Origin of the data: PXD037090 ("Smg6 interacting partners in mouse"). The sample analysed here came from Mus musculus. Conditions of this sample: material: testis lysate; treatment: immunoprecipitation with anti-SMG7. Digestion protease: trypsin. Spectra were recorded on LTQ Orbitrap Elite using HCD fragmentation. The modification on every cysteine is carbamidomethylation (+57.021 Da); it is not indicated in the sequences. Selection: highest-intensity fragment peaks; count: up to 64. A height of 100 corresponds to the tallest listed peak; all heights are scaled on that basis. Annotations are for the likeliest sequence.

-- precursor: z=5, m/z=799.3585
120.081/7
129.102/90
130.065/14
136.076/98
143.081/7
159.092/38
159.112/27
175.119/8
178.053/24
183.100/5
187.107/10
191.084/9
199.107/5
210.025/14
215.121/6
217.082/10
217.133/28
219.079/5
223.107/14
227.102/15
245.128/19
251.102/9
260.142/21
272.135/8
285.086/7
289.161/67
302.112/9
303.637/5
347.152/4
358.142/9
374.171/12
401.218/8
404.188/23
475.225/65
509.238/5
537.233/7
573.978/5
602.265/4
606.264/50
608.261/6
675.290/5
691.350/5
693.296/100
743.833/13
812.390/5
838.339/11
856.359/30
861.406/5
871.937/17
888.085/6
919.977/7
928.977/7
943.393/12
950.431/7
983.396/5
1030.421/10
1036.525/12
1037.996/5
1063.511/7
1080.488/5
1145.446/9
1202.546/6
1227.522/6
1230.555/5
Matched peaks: 175.119 y1 +R; 289.161 y2 +N; 404.188 y3 +D; 475.225 y4 +A; 606.264 y5 +M; 303.637 y5^2; 693.296 y6 +S; 347.152 y6^2; 856.359 y7 +Y; 943.393 y8 +S; 1030.421 y9 +S; 1145.446 y10 +D; 260.142 b2 +MK; 861.406 b7; 743.833 b12^2; 1063.511 b18^2; 888.085 b22^3; 272.135 y2-NH3; 675.290 y6-H2O; 191.084 internal SM-CO; 199.107 internal EP-CO; 217.082 internal SE; 217.133 internal PF-CO; 219.079 internal SM; 223.107 internal SY-CO; 227.102 internal EP; 245.128 internal PF; 251.102 internal SY; 302.112 internal WD; 358.142 internal PME; 374.171 internal PEF; 537.233 internal PEFY; 602.265 internal PFPME; 838.339 internal PEFYWD; 120.081 imm. F; 136.076 imm. Y; 159.092 imm. W
Possible peptides:
#1 MKPFPMEPYNHNPSEVKVPEFYWDSSYSMADNR (90%)
Elemental formula: C180H254N44O54S3; Calculated monoisotopic mass: 3991.7644 Da; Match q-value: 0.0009; Protein match: Nonsense-mediated mRNA decay factor SMG7 (Smg7, Q5RJH6); Precursor neutral mass: 3991.756 Da; Order taken from the database: M1-K2, P3-E7, P8-N12, P13-V18, P19-Y22